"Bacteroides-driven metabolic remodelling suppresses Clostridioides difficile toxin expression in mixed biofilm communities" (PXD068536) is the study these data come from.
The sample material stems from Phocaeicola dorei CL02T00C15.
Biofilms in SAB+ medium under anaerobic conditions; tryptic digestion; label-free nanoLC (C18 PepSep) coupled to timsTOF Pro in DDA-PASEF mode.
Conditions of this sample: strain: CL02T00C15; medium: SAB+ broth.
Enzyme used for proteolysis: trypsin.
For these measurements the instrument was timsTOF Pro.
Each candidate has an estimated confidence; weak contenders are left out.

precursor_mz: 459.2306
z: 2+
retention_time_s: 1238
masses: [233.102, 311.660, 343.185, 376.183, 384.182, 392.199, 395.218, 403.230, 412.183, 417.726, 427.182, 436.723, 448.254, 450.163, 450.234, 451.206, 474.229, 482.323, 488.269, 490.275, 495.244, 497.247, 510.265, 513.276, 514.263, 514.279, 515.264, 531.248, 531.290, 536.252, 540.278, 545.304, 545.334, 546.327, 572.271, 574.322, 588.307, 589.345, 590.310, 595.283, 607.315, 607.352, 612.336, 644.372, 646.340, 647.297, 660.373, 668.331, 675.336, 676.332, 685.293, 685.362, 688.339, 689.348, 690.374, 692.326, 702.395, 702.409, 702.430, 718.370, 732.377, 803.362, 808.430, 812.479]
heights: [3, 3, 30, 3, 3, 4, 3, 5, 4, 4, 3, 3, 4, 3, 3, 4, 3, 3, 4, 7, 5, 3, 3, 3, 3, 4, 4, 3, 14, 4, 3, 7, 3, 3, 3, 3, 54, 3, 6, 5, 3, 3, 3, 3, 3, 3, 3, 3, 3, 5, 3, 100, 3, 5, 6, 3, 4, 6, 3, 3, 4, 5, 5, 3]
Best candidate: MTPGQEVR 99%
Modifications: none; Chemical formula: C37H64N12O13S; Calculated mass: 916.4437 Da; Matched intensity: 51%; Bond coverage: 4 of 7; Measured neutral mass: 916.447 Da; Stretches of unproven order: M1-T2, E6-R8
Assignments: 343.185 (y6²⁺) | 403.230 (y3) | 412.183 (internal PGQE) | 513.276 (y4-H2O) | 514.263 (y4-NH3) | 531.290 (y4) | 588.307 (y5) | 668.331 (y6-NH3) | 685.362 (y6)